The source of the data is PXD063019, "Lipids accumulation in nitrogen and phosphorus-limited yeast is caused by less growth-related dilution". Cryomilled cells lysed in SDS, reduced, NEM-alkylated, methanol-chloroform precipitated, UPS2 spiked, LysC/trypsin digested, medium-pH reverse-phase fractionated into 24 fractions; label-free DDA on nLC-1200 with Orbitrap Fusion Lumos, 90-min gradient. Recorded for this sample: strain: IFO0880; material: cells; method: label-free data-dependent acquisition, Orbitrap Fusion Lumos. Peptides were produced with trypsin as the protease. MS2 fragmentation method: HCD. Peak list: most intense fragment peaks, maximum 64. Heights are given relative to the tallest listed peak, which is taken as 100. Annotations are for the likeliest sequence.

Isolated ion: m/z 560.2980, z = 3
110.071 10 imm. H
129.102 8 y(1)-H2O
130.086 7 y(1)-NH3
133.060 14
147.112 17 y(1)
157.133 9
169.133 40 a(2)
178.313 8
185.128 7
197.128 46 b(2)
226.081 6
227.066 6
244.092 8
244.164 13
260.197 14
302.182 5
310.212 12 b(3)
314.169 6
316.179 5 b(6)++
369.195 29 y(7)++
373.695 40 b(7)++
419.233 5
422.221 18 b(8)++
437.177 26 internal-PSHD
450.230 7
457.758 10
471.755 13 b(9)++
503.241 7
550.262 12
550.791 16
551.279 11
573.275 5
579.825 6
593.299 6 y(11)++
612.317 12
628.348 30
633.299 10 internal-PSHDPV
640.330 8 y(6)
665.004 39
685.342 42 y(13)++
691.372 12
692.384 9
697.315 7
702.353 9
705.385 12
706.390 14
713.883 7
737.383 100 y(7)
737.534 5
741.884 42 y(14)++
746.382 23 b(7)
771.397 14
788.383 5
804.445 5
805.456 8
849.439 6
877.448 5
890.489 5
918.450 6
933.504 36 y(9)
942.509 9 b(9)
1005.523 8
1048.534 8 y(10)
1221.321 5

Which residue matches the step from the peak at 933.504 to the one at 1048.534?
Delta = 115.030; match: aspartate (D) (residue mass 115.027).

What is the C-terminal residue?
Lysine [K].

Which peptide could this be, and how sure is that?
PVIPSHDPVPGSYSVK - 99%